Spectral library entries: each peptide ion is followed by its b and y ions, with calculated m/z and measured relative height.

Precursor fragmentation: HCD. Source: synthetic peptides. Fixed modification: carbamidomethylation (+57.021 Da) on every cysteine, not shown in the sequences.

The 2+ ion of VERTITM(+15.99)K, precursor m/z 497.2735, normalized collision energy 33
147.11 82 y1
229.12 16 b2
294.15 28 y2
350.70 10 b6++
383.22 11 y6++
385.22 10 b3
395.20 12 y3
486.27 20 b4
599.35 54 b5
700.40 100 b6
765.43 13 y6
847.43 34 b7
894.47 11 y7

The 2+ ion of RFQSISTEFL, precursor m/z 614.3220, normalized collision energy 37
132.10 25 y1
279.17 36 y2
304.18 2 b2
316.68 3 b5++
432.24 6 b3
519.27 21 b4
632.35 24 b5
719.38 11 b6
820.43 20 b7
949.47 100 b8
1096.54 9 b9

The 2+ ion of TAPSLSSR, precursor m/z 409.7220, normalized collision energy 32
173.09 15 b2
175.12 37 y1
262.15 4 y2
323.68 39 y6++
349.18 24 y3
462.27 39 y4
549.30 100 y5
646.35 70 y6

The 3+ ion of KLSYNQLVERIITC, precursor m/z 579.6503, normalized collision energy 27
179.05 98 y1
242.19 4 b2
280.10 91 y2
303.67 7 b5++
329.22 3 b3
367.70 20 b6++
393.18 3 y3
424.24 6 b7++
445.74 3 y7++
492.28 5 b4
606.32 7 b5
616.34 20 b10++
662.37 6 y5
672.89 47 b11++
729.43 100 b12++
734.38 44 b6
779.95 58 b13++
791.41 44 y6
847.47 16 b7
890.48 50 y7
946.54 2 b8
1003.56 7 y8

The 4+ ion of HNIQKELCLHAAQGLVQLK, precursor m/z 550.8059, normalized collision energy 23
425.22 33 b10+++
448.90 67 b11+++
472.58 100 b12+++
515.26 100 b13+++
534.27 33 b14+++
637.33 67 b10++
657.43 67 y6
669.37 33 y12++
688.39 67 y18+++
708.36 33 b12++
725.91 33 y13++
785.49 33 y7
790.43 33 y14++